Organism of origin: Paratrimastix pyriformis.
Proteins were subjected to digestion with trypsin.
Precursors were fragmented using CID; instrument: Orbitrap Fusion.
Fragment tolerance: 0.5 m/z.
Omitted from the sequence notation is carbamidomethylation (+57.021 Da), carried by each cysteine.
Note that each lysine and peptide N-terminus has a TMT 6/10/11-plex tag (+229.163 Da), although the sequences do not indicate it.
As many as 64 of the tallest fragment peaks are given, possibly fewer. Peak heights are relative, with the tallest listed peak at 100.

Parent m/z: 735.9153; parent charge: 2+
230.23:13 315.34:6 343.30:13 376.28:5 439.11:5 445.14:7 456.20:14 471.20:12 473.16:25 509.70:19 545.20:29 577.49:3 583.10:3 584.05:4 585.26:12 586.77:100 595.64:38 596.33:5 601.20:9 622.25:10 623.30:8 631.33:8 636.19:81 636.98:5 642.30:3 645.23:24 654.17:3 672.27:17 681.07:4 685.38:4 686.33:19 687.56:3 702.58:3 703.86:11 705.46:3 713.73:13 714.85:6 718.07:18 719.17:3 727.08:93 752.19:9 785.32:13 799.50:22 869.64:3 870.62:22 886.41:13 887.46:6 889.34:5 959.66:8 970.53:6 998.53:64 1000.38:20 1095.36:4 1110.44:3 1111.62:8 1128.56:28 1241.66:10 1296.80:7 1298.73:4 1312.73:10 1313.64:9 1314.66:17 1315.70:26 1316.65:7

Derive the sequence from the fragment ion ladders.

The precursor appears at m/z 735.9153 with charge 2+; its neutral mass is 1469.816 Da.

y ladder as read from the C-terminus, with water plus a proton (19.018) as the base:
y? 376.28: +357.26 = maybe K(+229.16)
y? 473.16: +96.88 = P
y? 601.20: +128.04 = Q
y? 672.27: +71.07 = A
y? 785.32: +113.05 = L/I
y? 886.41: +101.09 = T
y? 1000.38: +113.97 = N
y? 1128.56: +128.18 = Q
Step from the last y ion to MH+: 342.26 = L/I with the terminal +229.16

b series read N-terminus first; origin at a proton (1.007):
b1 343.30: +342.29 = L/I with the terminal +229.16
b2 471.20: +127.90 = Q
b3 585.26: +114.06 = N
b4 686.33: +101.07 = T
b5 799.50: +113.17 = L/I
b7 998.53: +199.03 = a gap that could be A + Q
b? 1296.80: +298.27 = an unread stretch
MH+ minus water minus the last b ion: 156.01 = R

Joining the ladders at b 1296.80 and y 376.28: 201.25 = a gap that could be N + S

Partial sequence: LQNTLAQP[201.25]R. L is written for L/I.

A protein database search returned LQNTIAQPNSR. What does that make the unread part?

201.25 = NS (calculated 201.075)
Calculated mass 1469.815 Da; observed 1469.816 Da.

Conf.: 0.99
Peak labels: 727.08 -> precursor-H2O(2+), 998.53 -> b7, 1128.56 -> y10, 473.16 -> y4, 799.50 -> b5, 1000.38 -> y9, 686.33 -> b4, 672.27 -> y6, 456.20 -> y4-NH3, 343.30 -> b1, 886.41 -> y8, 785.32 -> y7, 471.20 -> b2, 585.26 -> b3, 601.20 -> y5, 1111.62 -> y10-NH3, 1296.80 -> b10, 315.34 -> a1, 887.46 -> y8 M+1, 970.53 -> a7, 376.28 -> y3, 1110.44 -> y10-H2O, 654.17 -> y6-H2O